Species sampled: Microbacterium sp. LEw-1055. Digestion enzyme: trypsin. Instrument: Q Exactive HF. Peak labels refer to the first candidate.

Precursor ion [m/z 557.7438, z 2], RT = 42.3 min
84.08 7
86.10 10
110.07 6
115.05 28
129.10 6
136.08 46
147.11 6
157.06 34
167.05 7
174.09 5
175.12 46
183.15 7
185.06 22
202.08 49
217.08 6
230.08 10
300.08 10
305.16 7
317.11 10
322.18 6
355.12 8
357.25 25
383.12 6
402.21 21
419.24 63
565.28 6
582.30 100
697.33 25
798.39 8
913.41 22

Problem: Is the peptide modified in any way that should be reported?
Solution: Modifications to report: none.

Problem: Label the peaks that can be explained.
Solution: 582.30 y4, 419.24 y3, 202.08 b2, 136.08 Imm-Y, 175.12 y1, 697.33 y5, 913.41 y7, 185.06 b2-NH3, 402.21 y3-NH3, 230.08 ND internal, 300.08 b3-NH3, 317.11 b3, 798.39 y6, 305.16 y2-NH3, 322.18 y2, 217.08 DT internal, 565.28 y4-NH3, 174.09 a2

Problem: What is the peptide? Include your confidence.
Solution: SNDTDYPFR, secure, 99%

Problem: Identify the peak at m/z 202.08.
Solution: Ion: b2. m/z: 202.08. Corresponds to the first 2 residues (SN), charge 1+.

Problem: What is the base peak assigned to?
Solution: The ion y4 accounts for m/z 582.30: the last 4 residues (YPFR), charge 1+.

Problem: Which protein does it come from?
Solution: Xaa-Pro aminopeptidase (RSA3_04850, A0A147FAE5, Microbacterium testaceum), residues 102 to 110; number of other genes with the same peptide: 2.